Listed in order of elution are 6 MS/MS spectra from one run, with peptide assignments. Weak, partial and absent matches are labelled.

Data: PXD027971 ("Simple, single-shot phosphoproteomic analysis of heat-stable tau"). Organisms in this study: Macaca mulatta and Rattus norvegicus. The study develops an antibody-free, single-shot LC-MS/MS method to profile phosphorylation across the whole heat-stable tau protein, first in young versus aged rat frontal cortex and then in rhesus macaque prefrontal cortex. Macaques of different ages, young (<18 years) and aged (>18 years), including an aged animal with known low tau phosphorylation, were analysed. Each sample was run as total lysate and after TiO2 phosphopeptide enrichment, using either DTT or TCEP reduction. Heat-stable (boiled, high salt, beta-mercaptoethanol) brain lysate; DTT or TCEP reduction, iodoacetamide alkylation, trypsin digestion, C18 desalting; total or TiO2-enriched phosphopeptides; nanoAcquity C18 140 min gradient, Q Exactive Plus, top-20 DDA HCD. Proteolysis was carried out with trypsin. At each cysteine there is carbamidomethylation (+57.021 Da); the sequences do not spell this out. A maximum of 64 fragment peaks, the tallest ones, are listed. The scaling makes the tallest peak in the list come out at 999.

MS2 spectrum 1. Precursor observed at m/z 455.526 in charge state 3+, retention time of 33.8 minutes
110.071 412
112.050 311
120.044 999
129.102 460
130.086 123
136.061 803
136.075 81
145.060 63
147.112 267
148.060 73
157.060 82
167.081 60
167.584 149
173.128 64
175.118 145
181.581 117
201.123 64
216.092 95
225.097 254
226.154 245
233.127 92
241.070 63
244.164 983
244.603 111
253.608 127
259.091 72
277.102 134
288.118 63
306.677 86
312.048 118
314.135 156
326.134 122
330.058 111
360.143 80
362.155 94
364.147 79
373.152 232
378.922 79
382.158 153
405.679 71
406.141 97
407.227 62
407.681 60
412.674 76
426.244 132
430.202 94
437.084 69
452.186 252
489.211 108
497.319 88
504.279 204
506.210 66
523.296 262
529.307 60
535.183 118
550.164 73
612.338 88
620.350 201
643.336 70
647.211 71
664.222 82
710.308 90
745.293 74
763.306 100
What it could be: {"HSHS(ph)GSTSPYPK": 0.35, "HSHSGS(ph)TSPYPK": 0.30, "HSHSGSTS(ph)PYPK": 0.25}
The doubt is over which residue is modified.
What each peak is (top candidate):
147.112 y1
244.164 y2
407.227 y3
504.279 y4
225.097 b2
362.155 b3
181.581 b3^2
129.102 y1-18
130.086 y1-17
226.154 y2-18
216.092 b4-98^2
244.603 b5-98^2
288.118 b6-98^2
763.306 b8-98
382.158 b8-98^2
110.071 imm. H
136.075 imm. Y

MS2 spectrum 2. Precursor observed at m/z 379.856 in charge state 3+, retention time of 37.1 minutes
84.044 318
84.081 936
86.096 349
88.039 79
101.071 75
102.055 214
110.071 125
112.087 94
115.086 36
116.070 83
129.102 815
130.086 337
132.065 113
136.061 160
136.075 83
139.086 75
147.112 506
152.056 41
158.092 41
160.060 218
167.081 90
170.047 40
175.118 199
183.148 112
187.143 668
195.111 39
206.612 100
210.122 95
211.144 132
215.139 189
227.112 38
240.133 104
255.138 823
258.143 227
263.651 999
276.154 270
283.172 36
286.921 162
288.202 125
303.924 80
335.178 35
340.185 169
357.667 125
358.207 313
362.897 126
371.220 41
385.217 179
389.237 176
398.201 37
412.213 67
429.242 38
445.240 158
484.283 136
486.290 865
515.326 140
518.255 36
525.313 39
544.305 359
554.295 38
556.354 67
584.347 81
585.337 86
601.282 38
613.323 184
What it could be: {"KTSAS(ph)PPLEK": 0.85, "something else": 0.15}
What each peak is:
147.112 y1
276.154 y2
389.237 y3
486.290 y4
129.102 y1-18
130.086 y1-17
258.143 y2-18
283.172 y5-18^2
554.295 b6-98
340.185 PLE internal
84.044 imm. E-18
84.081 imm. K-17
86.096 imm. L/I
102.055 imm. E

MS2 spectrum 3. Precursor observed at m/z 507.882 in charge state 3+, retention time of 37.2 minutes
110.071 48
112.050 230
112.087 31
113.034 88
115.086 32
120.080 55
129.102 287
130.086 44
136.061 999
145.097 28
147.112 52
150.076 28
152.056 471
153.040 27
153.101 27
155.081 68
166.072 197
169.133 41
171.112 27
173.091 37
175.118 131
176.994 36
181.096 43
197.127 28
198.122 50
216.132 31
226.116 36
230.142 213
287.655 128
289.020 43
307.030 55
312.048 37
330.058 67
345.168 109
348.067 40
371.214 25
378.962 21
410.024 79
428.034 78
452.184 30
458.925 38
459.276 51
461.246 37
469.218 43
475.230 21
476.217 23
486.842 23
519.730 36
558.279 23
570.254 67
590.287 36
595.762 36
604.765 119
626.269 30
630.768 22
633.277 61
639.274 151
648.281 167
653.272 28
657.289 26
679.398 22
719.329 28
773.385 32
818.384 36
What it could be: {"KSS(ph)TSFDDDAGRR": 0.95}
What each peak is:
175.118 y1
459.276 y4
230.142 y4^2
287.655 y5^2
345.168 y6^2
476.217 y8^2
519.730 y9^2
570.254 y10^2
216.132 b2
371.214 y3-17
604.765 y11-98^2
648.281 y12-98^2
198.122 b2-18
112.087 imm. R-17
120.080 imm. F

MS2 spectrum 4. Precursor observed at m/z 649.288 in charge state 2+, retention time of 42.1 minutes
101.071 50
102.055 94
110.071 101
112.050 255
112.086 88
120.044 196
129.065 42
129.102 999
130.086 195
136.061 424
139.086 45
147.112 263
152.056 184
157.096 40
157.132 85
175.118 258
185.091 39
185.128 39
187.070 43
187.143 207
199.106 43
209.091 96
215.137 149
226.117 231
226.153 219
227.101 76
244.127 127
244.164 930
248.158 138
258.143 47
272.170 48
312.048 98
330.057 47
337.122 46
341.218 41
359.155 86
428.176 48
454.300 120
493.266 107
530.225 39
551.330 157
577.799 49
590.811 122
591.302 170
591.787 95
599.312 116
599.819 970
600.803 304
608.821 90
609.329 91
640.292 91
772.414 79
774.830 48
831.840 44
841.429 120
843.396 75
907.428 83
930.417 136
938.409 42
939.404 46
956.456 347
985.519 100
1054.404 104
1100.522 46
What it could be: {"DKDS(ph)GSSSPLPK": 0.65, "DKDSGSSS(ph)PLPK": 0.20, "DKDSGS(ph)SSPLPK": 0.05, "DKDSGSS(ph)SPLPK": 0.05}
The doubt is over which residue is modified.
What each peak is (top candidate):
147.112 y1
244.164 y2
454.300 y4
772.414 y8
939.404 y9
244.127 b2
359.155 b3
1054.404 b10
129.102 y1-18
130.086 y1-17
226.153 y2-18
841.429 y9-98
956.456 y10-98
226.117 b2-18
227.101 b2-17
428.176 b4-98

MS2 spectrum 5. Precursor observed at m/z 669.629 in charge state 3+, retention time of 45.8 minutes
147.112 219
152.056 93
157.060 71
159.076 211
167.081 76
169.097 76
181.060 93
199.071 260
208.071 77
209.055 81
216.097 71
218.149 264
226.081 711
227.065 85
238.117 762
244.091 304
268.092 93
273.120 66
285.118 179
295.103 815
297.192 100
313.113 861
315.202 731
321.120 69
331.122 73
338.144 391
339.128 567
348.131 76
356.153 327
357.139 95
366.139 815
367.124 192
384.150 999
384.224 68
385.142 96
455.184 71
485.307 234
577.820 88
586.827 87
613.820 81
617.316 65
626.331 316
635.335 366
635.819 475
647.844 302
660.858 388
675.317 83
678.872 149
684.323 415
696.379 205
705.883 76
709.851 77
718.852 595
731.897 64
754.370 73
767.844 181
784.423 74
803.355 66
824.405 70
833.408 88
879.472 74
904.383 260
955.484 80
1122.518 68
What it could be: {"ENSAAPS(ph)PIRPHSTS(ph)PAK": 0.70, "ENSAAPS(ph)PIRPHS(ph)TSPAK": 0.20, "ENSAAPS(ph)PIRPHST(ph)SPAK": 0.10}
The doubt is over which residue is modified.
What each peak is (top candidate):
147.112 y1
218.149 y2
315.202 y3
904.383 y8
635.819 y11^2
767.844 y13^2
803.355 y14^2
244.091 b2
331.122 b3
297.192 y3-18
384.224 y4-98
586.827 y11-98^2
718.852 y13-98^2
754.370 y14-98^2
833.408 y16-98^2
226.081 b2-18
227.065 b2-17
313.113 b3-18
384.150 b4-18
455.184 b5-18
216.097 a2
159.076 SA internal
169.097 AP internal
273.120 NSA internal

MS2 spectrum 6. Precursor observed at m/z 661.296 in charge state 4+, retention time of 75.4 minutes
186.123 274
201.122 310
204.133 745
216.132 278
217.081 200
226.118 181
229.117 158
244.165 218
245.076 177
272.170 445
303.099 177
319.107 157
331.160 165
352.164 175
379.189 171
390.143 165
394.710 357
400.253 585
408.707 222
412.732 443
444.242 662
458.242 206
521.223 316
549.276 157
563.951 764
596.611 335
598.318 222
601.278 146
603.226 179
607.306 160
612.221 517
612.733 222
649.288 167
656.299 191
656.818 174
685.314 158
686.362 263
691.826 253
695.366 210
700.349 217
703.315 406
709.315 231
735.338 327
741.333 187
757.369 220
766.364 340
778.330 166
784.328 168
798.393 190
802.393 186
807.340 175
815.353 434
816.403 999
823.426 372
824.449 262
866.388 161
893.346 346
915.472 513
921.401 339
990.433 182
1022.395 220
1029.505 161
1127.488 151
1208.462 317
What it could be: {"SKDKEDLVCSAALHS(ph)PQES(ph)PVGK": 0.98}
What each peak is:
204.133 y2
400.253 y4
921.401 y8
784.328 y14^2
216.132 b2
331.160 b3
703.315 b6
352.164 b6^2
816.403 b7
408.707 b7^2
915.472 b8
458.242 b8^2
186.123 y2-18
598.318 y6-98
823.426 y8-98
990.433 y9-98
1127.488 y10-98
656.299 y12-98^2
691.826 y13-98^2
735.338 y14-98^2
815.353 y15-98^2
685.314 b6-18
798.393 b7-18
700.349 b13-18^2
201.122 DL-28 internal
217.081 ED-28 internal
226.118 PQ internal
229.117 DL internal
245.076 ED internal
319.107 CSA internal
390.143 CSAA internal